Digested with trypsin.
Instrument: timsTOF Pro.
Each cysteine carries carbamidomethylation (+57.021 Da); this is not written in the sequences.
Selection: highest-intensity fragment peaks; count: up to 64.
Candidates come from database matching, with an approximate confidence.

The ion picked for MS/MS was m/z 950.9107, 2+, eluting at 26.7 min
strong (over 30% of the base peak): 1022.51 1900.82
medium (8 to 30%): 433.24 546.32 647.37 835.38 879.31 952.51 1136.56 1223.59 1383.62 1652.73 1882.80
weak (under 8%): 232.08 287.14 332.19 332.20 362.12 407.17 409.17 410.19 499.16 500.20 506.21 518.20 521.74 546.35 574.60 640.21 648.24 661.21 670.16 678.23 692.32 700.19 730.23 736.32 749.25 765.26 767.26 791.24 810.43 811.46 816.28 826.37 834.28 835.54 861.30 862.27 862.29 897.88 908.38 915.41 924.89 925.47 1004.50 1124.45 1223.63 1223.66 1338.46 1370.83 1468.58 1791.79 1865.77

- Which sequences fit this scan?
  1. ACTGQCSNPDYTITGQK [99%]

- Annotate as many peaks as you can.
  m/z 332.19: y3
m/z 433.24: y4
m/z 546.32: y5
m/z 647.37: y6
m/z 810.43: y7
m/z 925.47: y8
m/z 1022.51: y9
m/z 1136.56: y10
m/z 1223.59: y11
m/z 1383.62: y12
m/z 692.32: y12^2
m/z 835.38: y15^2
m/z 232.08: b2
m/z 518.20: b5
m/z 678.23: b6
m/z 765.26: b7
m/z 879.31: b8
m/z 1468.58: b13
m/z 1004.50: y9-18
m/z 1652.73: y15-17
m/z 826.37: y15-18^2
m/z 500.20: b5-18
m/z 661.21: b6-17
m/z 861.30: b8-18
m/z 862.27: b8-17
m/z 1338.46: b12-17
m/z 1900.82: prec
m/z 287.14: internal-TGQ
m/z 362.12: internal-CSN

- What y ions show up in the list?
  y3, y4, y5, y6, y7, y8, y9, y10, y11, y12 and y15.

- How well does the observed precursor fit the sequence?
  Taking 950.9118 as the calculated m/z, the error equals -1.2 ppm.